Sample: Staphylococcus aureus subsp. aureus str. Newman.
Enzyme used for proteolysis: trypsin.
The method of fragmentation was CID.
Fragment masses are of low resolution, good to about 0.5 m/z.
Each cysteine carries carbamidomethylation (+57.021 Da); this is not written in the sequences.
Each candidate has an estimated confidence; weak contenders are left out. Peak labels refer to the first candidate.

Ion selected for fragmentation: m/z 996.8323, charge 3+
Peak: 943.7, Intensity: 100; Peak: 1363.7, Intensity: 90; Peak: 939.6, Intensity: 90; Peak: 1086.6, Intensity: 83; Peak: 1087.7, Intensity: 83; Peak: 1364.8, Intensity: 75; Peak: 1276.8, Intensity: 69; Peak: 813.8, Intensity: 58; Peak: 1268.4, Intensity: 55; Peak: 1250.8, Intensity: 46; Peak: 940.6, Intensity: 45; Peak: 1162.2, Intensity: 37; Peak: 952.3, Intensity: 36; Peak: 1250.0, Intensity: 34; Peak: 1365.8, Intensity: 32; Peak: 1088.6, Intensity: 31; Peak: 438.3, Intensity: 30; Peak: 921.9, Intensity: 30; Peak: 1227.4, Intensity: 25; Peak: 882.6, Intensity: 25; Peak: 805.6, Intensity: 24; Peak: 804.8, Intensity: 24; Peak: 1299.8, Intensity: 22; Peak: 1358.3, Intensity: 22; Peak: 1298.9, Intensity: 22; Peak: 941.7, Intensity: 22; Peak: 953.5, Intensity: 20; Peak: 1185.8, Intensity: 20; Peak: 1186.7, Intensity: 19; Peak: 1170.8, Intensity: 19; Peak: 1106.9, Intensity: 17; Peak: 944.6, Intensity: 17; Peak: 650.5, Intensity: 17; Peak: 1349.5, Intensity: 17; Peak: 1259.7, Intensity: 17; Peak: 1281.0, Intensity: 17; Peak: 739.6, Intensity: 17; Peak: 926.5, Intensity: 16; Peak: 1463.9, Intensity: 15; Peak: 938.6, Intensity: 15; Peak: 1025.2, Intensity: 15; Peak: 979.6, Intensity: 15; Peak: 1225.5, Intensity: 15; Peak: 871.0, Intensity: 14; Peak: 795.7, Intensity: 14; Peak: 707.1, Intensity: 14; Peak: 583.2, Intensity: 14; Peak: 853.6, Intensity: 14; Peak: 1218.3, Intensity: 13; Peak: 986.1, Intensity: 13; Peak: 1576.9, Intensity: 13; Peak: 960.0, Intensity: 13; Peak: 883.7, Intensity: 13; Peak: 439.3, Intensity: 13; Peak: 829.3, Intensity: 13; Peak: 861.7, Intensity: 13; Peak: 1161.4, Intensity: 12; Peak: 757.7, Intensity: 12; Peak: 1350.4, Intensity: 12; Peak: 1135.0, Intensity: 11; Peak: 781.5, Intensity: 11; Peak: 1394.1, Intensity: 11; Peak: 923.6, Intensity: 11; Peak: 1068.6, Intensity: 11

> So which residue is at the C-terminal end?
Lysine [K].

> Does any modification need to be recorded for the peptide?
No reportable modification.

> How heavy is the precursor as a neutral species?
Neutral mass = 3 × (m/z − 1.00728) = 2987.475 Da.

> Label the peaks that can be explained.
1363.7 y12
939.6 y9
1086.6 y10
1087.7 y19²⁺
1364.8 y12 isotope
813.8 b15²⁺
940.6 y9 isotope
952.3 b17²⁺
438.3 y4
882.6 y8
1299.8 b12 isotope
1298.9 b12
1185.8 b11
650.5 y6
926.5 b9-NH3
707.1 b13²⁺
1576.9 y14
883.7 y8 isotope
861.7 b16-H2O²⁺
781.5 y7

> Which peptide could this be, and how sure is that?
GKATEEQAQELLNNVNYFGTMLVYAGK - almost certain, 99%

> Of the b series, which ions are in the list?
b11, b12, b13, b15 and b17.